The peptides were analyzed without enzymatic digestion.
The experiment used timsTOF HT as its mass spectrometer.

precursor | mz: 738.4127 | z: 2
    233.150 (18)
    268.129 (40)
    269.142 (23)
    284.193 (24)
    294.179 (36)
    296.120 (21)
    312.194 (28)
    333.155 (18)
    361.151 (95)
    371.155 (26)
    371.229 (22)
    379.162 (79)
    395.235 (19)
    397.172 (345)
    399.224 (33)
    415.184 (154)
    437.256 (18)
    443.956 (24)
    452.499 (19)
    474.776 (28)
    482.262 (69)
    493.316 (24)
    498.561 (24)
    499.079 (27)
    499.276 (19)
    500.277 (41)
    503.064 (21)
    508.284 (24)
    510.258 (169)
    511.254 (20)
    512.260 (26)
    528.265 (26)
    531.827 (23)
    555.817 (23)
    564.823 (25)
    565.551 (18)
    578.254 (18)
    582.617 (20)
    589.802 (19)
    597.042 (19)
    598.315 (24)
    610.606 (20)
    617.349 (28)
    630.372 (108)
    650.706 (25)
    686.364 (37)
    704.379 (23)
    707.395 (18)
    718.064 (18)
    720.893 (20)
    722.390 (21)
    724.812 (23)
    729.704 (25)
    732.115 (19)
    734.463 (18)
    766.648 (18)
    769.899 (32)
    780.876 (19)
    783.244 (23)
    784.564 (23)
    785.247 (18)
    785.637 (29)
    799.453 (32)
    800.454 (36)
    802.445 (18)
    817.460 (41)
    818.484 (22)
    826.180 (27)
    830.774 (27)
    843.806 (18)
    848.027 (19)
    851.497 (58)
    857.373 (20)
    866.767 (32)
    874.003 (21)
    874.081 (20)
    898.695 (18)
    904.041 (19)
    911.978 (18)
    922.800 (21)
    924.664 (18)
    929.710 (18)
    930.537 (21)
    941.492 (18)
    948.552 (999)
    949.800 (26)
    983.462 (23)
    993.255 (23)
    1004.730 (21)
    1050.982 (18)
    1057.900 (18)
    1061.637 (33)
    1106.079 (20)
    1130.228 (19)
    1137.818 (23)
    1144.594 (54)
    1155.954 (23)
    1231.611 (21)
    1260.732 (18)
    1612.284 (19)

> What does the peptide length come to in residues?
Residue count: 13.

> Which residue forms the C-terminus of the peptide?
Leucine or isoleucine (L/I).

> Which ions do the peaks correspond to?
mz,ion
296.120,b3-H2O
397.172,b4-H2O
399.224,int SPTI
415.184,b4
474.776,y8(2+)
482.262,b9-H2O(2+)
510.258,b5-H2O
528.265,b5
630.372,y11(2+)
851.497,y7
930.537,y8-H2O
948.552,y8
1061.637,y9
1144.594,b10
1231.611,b11

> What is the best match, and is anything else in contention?
* (+42.01)-SSPTIPSRLYSLL	99%

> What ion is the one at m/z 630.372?
m/z 630.372 = y11(2+); the last 11 residues (PTIPSRLYSLL), charge 2+.

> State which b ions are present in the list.
b4, b5, b10 and b11.